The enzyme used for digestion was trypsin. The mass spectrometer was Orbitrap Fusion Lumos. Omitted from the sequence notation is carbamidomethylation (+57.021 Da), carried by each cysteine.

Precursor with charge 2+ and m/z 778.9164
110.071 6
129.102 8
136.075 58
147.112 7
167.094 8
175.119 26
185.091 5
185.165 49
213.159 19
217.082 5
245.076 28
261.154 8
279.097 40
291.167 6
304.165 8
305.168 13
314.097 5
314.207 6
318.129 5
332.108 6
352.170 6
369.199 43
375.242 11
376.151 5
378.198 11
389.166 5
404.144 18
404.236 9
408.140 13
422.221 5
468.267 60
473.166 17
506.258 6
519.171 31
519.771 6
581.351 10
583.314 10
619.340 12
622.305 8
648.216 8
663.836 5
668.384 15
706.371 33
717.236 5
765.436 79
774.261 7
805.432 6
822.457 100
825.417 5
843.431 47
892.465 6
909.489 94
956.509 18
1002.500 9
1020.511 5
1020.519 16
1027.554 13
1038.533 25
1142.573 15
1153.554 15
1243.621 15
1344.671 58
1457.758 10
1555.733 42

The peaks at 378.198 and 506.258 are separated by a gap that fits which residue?
The two peaks differ by 128.060; this matches glutamine (Q), residue mass 128.059.

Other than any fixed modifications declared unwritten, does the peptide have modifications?
Modifications to report: none.

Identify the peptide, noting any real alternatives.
{"VITTDALHSLQSGSK": 0.99}

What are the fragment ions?
110.071 Imm-H, 129.102 y1-H2O, 147.112 y1, 185.165 a2, 213.159 b2, 291.167 y3, 314.207 b3, 318.129 internal TTD, 378.198 y4, 389.166 internal TTDA, 422.221 y8(2+), 506.258 y5, 619.340 y6, 663.836 y13-H2O(2+), 706.371 y7, 825.417 y8-H2O, 843.431 y8, 956.509 y9, 1027.554 y10, 1142.573 y11, 1243.621 y12, 1344.671 y13, 1457.758 y14

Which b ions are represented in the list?
b2 and b3.

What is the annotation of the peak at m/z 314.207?
It is b3 at m/z 314.207: the first 3 residues (VIT), charge 1+.

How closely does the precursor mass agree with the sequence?
-1.5 ppm, based on a calculated m/z of 778.9176.